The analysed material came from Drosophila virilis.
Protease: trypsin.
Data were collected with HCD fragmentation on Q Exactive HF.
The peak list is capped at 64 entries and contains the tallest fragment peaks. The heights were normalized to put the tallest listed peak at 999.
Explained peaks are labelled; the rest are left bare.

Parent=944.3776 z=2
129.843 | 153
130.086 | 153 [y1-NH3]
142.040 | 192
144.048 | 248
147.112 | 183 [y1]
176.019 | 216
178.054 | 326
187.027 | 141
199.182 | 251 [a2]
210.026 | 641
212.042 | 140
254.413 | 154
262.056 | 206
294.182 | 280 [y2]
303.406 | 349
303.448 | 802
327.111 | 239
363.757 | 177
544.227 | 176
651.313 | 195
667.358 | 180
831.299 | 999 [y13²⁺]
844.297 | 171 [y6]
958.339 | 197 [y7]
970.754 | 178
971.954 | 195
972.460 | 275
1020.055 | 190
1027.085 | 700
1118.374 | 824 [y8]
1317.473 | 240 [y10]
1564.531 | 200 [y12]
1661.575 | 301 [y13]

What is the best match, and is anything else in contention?
LLPSC[+57.0215]AQC[+57.0215]NDC[+57.0215]C[+57.0215]DFK
Confidence: high, 99%
Other possibilities: none close